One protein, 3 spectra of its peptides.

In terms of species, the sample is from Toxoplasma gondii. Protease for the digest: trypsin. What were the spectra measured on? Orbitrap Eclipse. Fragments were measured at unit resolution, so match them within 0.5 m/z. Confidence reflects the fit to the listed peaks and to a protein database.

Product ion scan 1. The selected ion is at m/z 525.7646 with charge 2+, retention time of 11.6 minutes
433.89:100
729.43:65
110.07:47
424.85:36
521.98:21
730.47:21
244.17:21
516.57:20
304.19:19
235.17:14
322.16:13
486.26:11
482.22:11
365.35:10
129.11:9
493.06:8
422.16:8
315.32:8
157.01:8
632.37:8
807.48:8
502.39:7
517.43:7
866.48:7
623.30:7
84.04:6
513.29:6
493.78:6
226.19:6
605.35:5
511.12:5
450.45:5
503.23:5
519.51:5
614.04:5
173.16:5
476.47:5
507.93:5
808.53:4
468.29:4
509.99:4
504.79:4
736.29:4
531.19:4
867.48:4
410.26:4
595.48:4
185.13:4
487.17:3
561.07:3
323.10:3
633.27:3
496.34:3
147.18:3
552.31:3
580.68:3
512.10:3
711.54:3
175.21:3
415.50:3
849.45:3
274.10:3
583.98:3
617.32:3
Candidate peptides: {"SPHPTSEAPK": "99%"}
Assignments: {"110.07": "imm(H)", "129.11": "y1-H2O+", "147.18": "y1+", "185.13": "b2+", "226.19": "y2-H2O+", "244.17": "y2+", "304.19": "b3-H2O+", "315.32": "y3+", "322.16": "b3+", "365.35": "y7++", "424.85": "y8-H2O++", "433.89": "y8++", "482.22": "y9++", "513.29": "y5-H2O+", "516.57": "parent-H2O++", "632.37": "y6+", "633.27": "y6+ isotope", "729.43": "y7+", "730.47": "y7+ isotope", "736.29": "b7+", "807.48": "b8+", "808.53": "b8+ isotope", "849.45": "y8-NH3+", "866.48": "y8+", "867.48": "y8+ isotope"}

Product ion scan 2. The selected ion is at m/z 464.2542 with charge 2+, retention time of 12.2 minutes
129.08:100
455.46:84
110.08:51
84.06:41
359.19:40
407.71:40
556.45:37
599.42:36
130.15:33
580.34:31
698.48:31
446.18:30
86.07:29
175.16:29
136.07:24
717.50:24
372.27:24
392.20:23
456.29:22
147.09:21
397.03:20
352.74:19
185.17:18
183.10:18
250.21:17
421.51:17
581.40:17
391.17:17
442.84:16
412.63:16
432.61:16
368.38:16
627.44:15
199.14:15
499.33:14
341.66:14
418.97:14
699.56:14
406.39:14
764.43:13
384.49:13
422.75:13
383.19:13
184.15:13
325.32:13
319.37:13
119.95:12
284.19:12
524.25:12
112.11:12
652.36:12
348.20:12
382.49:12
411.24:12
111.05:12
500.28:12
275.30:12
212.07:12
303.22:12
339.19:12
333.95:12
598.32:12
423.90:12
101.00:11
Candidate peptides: {"QTAAGPVQR": "99%"}
Assignments: {"101.00": "a1+", "175.16": "y1+", "212.07": "b2-H2O+", "284.19": "b3-NH3+", "303.22": "y2+", "372.27": "b4+", "411.24": "b5-H2O+", "455.46": "parent-H2O++", "499.33": "y4+", "556.45": "y5+", "627.44": "y6+", "698.48": "y7+", "699.56": "y7+ isotope"}

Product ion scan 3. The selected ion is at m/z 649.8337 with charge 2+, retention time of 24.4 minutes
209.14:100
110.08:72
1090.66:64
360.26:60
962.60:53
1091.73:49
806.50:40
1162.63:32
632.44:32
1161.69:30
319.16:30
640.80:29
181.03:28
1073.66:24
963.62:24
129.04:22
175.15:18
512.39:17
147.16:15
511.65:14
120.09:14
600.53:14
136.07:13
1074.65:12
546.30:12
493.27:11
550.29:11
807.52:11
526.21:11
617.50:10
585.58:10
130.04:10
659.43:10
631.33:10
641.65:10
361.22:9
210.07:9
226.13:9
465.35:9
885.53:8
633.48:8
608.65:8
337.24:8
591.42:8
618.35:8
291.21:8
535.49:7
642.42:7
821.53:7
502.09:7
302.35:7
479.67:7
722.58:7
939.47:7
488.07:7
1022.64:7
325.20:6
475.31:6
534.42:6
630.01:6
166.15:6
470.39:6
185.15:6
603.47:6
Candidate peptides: {"HAQGVFLADGAGR": "99%"}
Assignments: {"120.09": "imm(F)", "175.15": "y1+", "209.14": "b2+", "319.16": "b3-H2O+", "337.24": "b3+", "360.26": "y4+", "361.22": "y4+ isotope", "465.35": "a5+", "470.39": "b9++", "493.27": "b5+", "534.42": "b11++", "546.30": "y6+", "640.80": "parent-H2O++", "659.43": "y7+", "806.50": "y8+", "939.47": "b9+", "962.60": "y10+", "963.62": "y10+ isotope", "1073.66": "y11-NH3+", "1074.65": "y11-NH3+ isotope", "1090.66": "y11+", "1091.73": "y11+ isotope", "1161.69": "y12+"}

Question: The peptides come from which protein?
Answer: Uncharacterized protein (TGME49_230940, S8F2W9).